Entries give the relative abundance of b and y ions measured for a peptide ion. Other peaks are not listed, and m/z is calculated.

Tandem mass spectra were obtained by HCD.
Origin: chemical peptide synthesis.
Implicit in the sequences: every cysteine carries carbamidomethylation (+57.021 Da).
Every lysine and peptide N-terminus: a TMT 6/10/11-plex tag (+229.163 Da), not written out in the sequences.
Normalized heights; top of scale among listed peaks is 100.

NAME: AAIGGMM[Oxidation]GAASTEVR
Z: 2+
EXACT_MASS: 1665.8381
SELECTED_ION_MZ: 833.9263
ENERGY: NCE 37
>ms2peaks
372.244 (100) <b2>,
274.187 (67) <y2>,
301.207 (66) <b1>,
485.328 (51) <b3>,
175.119 (44) <y1>,
730.412 (26) <b6>,
599.371 (24) <b5>,
790.405 (20) <y8>,
542.350 (19) <b4>,
403.230 (9) <y3>,
504.278 (9) <y4>,
591.310 (7) <y5>,
662.347 (7) <y6>,
1182.524 (6) <y12>,
733.384 (5) <y7>,
877.447 (4) <b7>,
1005.506 (3) <b9>,
934.469 (2) <b8>,
1076.543 (2) <b10>
//

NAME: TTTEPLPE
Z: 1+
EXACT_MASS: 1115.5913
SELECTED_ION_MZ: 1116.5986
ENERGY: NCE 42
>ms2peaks
432.266 (100) <b2>,
662.356 (94) <b4>,
245.113 (90) <y2>,
533.313 (89) <b3>,
331.218 (85) <b1>,
759.409 (41) <b5>,
872.493 (3) <b6>,
148.060 (2) <y1>,
358.197 (2) <y3>
//

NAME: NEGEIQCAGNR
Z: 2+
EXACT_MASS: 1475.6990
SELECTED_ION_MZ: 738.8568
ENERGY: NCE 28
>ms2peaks
659.320 (100) <b4>,
175.119 (96) <y1>,
1004.458 (88) <y9>,
900.462 (73) <b6>,
473.256 (58) <b2>,
772.404 (58) <b5>,
1302.595 (50) <b10>,
344.213 (47) <b1>,
818.394 (45) <y7>,
1133.500 (40) <y10>,
1060.493 (31) <b7>,
1131.530 (27) <b8>,
705.310 (26) <y6>,
1188.552 (17) <b9>,
417.220 (15) <y4>,
577.251 (15) <y5>,
346.183 (13) <y3>,
530.277 (13) <b3>,
947.436 (11) <y8>,
289.162 (4) <y2>
//